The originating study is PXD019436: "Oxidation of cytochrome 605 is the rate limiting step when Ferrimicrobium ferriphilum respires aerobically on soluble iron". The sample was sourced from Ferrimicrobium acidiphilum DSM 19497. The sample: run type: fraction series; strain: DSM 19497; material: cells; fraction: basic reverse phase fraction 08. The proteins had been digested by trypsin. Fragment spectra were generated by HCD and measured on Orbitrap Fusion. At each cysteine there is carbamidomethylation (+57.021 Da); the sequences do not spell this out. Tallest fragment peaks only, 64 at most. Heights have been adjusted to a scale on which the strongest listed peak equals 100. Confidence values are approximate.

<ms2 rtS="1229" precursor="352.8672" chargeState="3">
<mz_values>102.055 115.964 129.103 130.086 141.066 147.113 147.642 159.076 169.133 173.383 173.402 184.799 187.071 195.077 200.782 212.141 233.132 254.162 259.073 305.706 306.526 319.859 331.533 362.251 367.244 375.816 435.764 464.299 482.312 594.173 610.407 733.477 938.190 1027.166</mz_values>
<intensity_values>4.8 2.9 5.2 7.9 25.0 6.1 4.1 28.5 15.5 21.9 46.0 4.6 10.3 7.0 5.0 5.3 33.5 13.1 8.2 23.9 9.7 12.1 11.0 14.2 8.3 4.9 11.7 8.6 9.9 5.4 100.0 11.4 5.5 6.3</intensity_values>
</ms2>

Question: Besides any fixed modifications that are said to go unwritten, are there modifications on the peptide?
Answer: Yes, the peptide has oxidation on M3.

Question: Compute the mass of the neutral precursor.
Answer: The neutral mass is 1055.580 Da, from (m/z − 1.00728) × 3.

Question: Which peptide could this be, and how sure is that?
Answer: GEM[+15.9949]IPRPIK
Confidence: 0.99

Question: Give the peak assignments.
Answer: 147.113 = y1, 610.407 = y5, 305.706 = y5++, 362.251 = y6++, 435.764 = y7++, 187.071 = b2, 129.103 = y1-H2O, 130.086 = y1-NH3, 159.076 = a2, 331.533 = precursor-CH4SO+++, 254.162 = int PR, 367.244 = int IPR, 464.299 = int IPRP, 102.055 = imm(E)